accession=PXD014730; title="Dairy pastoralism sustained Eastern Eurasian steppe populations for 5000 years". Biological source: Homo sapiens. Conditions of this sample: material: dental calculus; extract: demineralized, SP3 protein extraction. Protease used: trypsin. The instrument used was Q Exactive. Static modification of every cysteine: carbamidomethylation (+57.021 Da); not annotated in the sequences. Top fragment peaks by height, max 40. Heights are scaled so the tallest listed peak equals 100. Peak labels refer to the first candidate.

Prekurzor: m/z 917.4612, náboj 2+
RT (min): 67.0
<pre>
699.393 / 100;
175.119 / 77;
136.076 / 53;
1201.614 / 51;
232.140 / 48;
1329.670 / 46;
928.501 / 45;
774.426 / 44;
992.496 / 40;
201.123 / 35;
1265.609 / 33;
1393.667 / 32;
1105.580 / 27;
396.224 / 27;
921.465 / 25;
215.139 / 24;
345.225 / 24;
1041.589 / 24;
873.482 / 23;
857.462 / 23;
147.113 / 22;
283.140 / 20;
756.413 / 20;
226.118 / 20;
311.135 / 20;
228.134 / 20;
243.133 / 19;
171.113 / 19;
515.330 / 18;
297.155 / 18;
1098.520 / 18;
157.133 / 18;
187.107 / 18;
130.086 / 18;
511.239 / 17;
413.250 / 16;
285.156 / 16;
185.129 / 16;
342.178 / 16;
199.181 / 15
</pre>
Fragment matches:
- b2, 171.113
- y1, 175.119
- y2, 232.140
- b3, 285.156
- b4, 342.178
- y3, 345.225
- y5, 515.330
- y7, 774.426
- y8-CH4SO, 857.462
- y8, 921.465
- y9-CH4SO, 928.501
- y9, 992.496
- y10-CH4SO, 1041.589
- y10, 1105.580
- y11-CH4SO, 1201.614
- y11, 1265.609
- y12-CH4SO, 1329.670
- y12, 1393.667
Assignment: LGNGVQCLAM[Oxidation]GW[Oxidation]GLLGR [0.75]